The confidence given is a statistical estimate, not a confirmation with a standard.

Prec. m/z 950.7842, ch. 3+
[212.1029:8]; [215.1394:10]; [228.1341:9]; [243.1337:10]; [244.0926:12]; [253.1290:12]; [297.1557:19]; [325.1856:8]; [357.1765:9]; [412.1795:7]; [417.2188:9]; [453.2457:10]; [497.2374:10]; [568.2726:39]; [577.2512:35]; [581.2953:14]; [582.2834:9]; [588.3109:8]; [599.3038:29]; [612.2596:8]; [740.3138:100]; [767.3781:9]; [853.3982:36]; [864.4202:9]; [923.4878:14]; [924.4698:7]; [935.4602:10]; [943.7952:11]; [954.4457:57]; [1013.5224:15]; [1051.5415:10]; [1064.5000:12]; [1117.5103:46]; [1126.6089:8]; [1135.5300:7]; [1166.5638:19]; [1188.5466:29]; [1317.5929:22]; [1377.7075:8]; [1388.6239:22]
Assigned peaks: y3 +QNR (417.2188); y4 +C[+57.0215] (577.2512); y5 +Y (740.3138); y6 +I (853.3982); y7 +T (954.4457); y8 +Y (1117.5103); y9 +A (1188.5466); y10 +E (1317.5929); y11 +A (1388.6239); b2 +EL (243.1337); b5 +LNE (599.3038); b8 +PNI (923.4878); b9 +Q (1051.5415); b10 +D (1166.5638); b5-H2O (581.2953); a2 (215.1394); internal PN (212.1029); internal LN (228.1341); internal NE (244.0926); internal PAQ (297.1557); internal PNI (325.1856); internal LNE (357.1765); internal QDPA (412.1795); internal PNIQ (453.2457); internal PAQAE (497.2374); internal PNIQD (568.2726)
Peptide candidates: {"ELLNEPNIQDPAQAEAYTIYC[+57.0215]QNR": "high"}
Modified residues: carbamidomethylation on C21 | Formula: C122H188N34O43S | Error: +0.6 ppm | Share of listed intensity explained: 82% | Protein: SUMO-conjugating enzyme UBC9 (UBE2I, P63279) | Protein positions: 118-141 | Precursor neutral mass: 2849.331 Da | Order taken from the database: E1-L2, L3-E5, P6-I8, P11-Q13, Q22-R24

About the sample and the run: The sample was obtained from Homo sapiens. Sample details: material: peripheral blood mononuclear cell nuclear extract; treatment: none (nuclear proteome); extract: nuclear extract, FASP digest; method: label-free, SAX fractionation; fraction: SAX pH 3. The peptide ions were fragmented by HCD.